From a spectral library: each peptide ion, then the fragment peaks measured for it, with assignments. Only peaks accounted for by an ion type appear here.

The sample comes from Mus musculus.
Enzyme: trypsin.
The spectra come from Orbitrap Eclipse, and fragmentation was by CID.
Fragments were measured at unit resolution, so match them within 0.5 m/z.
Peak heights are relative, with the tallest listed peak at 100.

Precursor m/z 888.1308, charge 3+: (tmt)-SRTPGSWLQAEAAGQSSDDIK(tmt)
376.20 26 y1
489.47 61 y2
501.52 14 b7²⁺
557.98 17 b8²⁺
604.36 30 y3
621.85 33 b9²⁺
657.41 33 b10²⁺
719.34 17 y4
721.75 57 b11²⁺
757.48 100 b12²⁺
792.99 90 b13²⁺
806.33 31 y5
821.64 52 b14²⁺
929.20 34 b16²⁺
1004.46 12 y7-NH3
1021.29 17 y7 or b18-H2O²⁺
1030.05 53 b18²⁺
1078.69 83 y8
1087.53 88 b19²⁺
1114.50 10 b8
1144.20 21 b20²⁺
1149.32 32 y9
1220.64 28 y10
1420.80 11 y12
ID confidence: high

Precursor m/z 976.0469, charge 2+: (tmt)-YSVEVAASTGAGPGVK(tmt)
376.31 41 y1
393.23 14 b1
480.32 21 b2
579.32 21 b3
629.45 60 y4
680.36 10 a4
686.43 89 y5
708.31 86 b4
757.36 22 y6
779.47 10 a5
807.38 88 b5
814.48 54 y7
878.52 100 b6
915.46 42 y8
966.99 24 parent-H2O²⁺
1002.55 65 y9
1036.49 33 b8
1073.59 70 y10
1119.50 34 b9-H2O
1144.66 91 y11
1176.52 14 b10-H2O
1194.57 17 b10
1243.72 44 y12
1265.56 64 b11
1322.60 48 b12
1372.67 35 y13
1471.77 12 y14
1558.73 20 y15 or b15-NH3
1575.75 38 b15
ID confidence: high